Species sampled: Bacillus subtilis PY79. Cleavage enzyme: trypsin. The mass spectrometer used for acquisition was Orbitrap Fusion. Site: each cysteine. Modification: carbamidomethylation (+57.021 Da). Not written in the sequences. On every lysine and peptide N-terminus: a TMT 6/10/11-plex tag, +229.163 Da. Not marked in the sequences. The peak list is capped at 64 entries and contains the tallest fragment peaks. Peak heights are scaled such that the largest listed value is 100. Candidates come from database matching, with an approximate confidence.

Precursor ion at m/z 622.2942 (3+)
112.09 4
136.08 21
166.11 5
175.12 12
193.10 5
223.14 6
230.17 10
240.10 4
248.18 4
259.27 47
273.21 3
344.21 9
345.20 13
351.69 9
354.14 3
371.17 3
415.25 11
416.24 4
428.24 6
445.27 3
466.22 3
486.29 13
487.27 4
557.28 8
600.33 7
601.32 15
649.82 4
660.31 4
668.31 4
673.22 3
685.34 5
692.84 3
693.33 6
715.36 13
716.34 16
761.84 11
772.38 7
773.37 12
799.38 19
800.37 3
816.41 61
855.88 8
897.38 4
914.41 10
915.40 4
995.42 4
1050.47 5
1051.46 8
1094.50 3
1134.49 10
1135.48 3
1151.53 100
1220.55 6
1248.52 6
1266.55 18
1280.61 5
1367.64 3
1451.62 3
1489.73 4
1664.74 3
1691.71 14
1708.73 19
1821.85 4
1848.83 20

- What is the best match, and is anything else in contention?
  NAANNGYDNQENRR
Estimated confidence: 90%

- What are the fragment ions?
  imm. R-NH3 = 112.09 | imm. Y = 136.08 | y2^2 = 166.11 | y1 = 175.12 | y3^2 = 223.14 | tag ion = 230.17 | b1 = 344.21 | y5^2 = 351.69 | internal AANN = 371.17 | b2 = 415.25 | y3-NH3 = 428.24 | y3 = 445.27 | y7^2 = 466.22 | b3 = 486.29 | y4-NH3 = 557.28 | b4 = 600.33 | y5-NH3 = 685.34 | y6-NH3 = 799.38 | y6 = 816.41 | y7-NH3 = 914.41 | y8 = 1094.50 | y9-NH3 = 1134.49 | y9 = 1151.53

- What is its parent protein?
  Sporulation cortex protein CoxA (coxA, P94446), residues 109 to 122.

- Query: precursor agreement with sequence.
  We calculate m/z 622.2998, so the error is -9.0 ppm.

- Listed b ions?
  b1, b2, b3 and b4.